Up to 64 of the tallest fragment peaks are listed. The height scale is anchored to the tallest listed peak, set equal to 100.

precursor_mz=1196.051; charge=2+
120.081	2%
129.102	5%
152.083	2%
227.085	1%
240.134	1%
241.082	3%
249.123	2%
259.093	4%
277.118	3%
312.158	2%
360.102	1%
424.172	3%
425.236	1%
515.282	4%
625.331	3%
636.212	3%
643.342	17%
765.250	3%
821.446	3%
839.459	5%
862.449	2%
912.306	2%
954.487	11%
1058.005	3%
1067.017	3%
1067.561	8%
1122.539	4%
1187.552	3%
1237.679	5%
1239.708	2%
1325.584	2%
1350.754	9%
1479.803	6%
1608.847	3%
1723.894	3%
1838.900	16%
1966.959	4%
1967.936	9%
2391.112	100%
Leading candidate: (+42.01)-SEKKQPVDLGLLEEDDEFEE
P(correct): 99%
Modifications: acetylation on the N-terminus
Backbone bonds with an ion: 15 of 19
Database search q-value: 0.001
Protein: 26S proteasome complex subunit SEM1 (SEM1, P60896)
Order taken from the database: S1-E2, P6-V7, G10-L11
Assigned peaks:
| m/z | ion |
|---|---|
| 120.081 | Imm-F |
| 241.082 | b2-H2O |
| 249.123 | int. EF-CO |
| 259.093 | b2 |
| 277.118 | int. EF |
| 312.158 | int. PVD |
| 360.102 | int. EDD |
| 424.172 | y3 |
| 425.236 | int. PVDL |
| 515.282 | b4 |
| 625.331 | b5-H2O |
| 643.342 | b5 |
| 765.250 | y6-H2O |
| 821.446 | b7-H2O |
| 839.459 | b7 |
| 862.449 | b15(2+) |
| 912.306 | y7 |
| 954.487 | b8 |
| 1058.005 | b18(2+) |
| 1067.017 | y18(2+) |
| 1067.561 | b9 |
| 1122.539 | b19(2+) |
| 1187.552 | prec-NH3(2+) |
| 1237.679 | b11 |
| 1350.754 | b12 |
| 1479.803 | b13 |
| 1608.847 | b14 |
| 1723.894 | b15 |
| 1838.900 | b16 |
| 1967.936 | b17 |
| 2391.112 | prec |

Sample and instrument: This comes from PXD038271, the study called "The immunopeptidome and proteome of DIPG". Organism: Homo sapiens. The peptides went into the measurement without being digested by a protease.